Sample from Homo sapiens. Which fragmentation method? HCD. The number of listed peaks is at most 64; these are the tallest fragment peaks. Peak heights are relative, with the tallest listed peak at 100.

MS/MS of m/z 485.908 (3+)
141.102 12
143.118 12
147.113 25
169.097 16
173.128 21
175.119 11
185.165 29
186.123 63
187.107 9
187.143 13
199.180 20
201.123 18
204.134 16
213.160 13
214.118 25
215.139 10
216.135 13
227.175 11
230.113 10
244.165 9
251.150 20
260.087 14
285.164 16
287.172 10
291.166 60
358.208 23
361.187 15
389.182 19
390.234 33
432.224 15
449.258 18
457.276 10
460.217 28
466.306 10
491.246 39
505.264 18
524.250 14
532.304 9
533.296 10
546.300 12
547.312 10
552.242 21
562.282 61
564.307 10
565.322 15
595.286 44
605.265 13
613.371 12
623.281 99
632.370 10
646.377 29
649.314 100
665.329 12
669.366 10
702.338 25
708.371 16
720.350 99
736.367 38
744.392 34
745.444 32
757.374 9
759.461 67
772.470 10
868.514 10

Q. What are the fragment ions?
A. 141.102 -> a2, 147.113 -> y1, 169.097 -> b2, 186.123 -> y2-H2O, 187.107 -> y2-NH3, 204.134 -> y2, 260.087 -> int SGD, 291.166 -> y3, 389.182 -> int PSGF, 390.234 -> y4, 432.224 -> a5, 460.217 -> b5, 505.264 -> y5, 552.242 -> int PSGFY, 562.282 -> y6, 595.286 -> a6, 605.265 -> b6-H2O, 623.281 -> b6, 649.314 -> y7, 665.329 -> int PSGFYI, 702.338 -> y8-H2O, 708.371 -> a7, 720.350 -> y8, 736.367 -> b7

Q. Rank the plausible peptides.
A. APSGFYIASGDVSGK (99%)